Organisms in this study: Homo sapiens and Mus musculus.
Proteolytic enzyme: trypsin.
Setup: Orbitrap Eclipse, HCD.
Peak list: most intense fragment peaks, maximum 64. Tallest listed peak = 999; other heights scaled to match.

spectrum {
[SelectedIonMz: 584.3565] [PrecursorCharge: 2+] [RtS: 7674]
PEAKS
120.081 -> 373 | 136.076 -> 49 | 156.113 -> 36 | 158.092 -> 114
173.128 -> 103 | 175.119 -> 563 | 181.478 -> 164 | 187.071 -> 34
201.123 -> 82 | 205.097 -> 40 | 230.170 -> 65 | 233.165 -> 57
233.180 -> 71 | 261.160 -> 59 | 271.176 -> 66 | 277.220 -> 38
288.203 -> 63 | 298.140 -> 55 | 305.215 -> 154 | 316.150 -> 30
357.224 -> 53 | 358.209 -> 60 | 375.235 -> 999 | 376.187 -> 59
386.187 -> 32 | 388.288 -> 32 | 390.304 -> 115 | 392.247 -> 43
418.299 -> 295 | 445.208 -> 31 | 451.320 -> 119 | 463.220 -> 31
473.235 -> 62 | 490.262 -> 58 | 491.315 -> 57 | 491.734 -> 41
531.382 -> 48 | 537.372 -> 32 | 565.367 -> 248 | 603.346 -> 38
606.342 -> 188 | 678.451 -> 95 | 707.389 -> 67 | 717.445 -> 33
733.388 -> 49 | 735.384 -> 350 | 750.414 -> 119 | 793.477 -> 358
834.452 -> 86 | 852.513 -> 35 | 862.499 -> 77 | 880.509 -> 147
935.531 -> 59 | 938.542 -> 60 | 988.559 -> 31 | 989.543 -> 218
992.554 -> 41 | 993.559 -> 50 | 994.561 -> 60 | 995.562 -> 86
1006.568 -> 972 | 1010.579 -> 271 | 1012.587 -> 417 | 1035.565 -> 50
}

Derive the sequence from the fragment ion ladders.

For precursor m/z 584.3565 and charge 2+: neutral mass 1166.698 Da.

Reading the y ions from the C-terminus, with water plus a proton (19.018) as the start:
y1 175.119: +156.101 = R
y2 288.203: +113.084 = L/I
y3 375.235: +87.032 = S
y4 490.262: +115.027 = D
y5 603.346: +113.084 = L/I
y6 750.414: +147.068 = F
From the final y ion to the whole peptide (MH+): 417.29 = L/I with the terminal +304.21

Reading the b ions from the N-terminus, with a proton (1.007) as the start:
b1 418.299: +417.292 = L/I with the terminal +304.21
b2 565.367: +147.068 = F
b3 678.451: +113.084 = L/I
b4 793.477: +115.026 = D
b5 880.509: +87.032 = S
End of the b ladder to MH+ - H2O: 269.19 = a gap (could be L/I + R, in either order)

Answer: the peptide is [+304.2071]-LFLDSLR, with calculated mass 1166.698 Da. The steps do not tell L from I, so the letters chosen there are not shown by the ladders.

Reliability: 95%
Ion assignments: 120.081 [Imm-F], 158.092 [y1-NH3], 173.128 [SL-CO internal], 175.119 [y1], 201.123 [SL internal], 233.165 [FL-CO internal], 261.160 [FL internal], 271.176 [y2-NH3], 288.203 [y2], 298.140 [LDS-H2O internal], 305.215 [tag ion], 316.150 [LDS internal], 357.224 [y3-H2O], 358.209 [y3-NH3], 375.235 [y3], 376.187 [FLD internal], 390.304 [a1], 418.299 [b1], 463.220 [FLDS internal], 473.235 [y4-NH3], 490.262 [y4], 537.372 [a2], 565.367 [b2], 603.346 [y5], 678.451 [b3], 733.388 [y6-NH3], 750.414 [y6], 793.477 [b4], 852.513 [a5], 862.499 [b5-H2O], 880.509 [b5]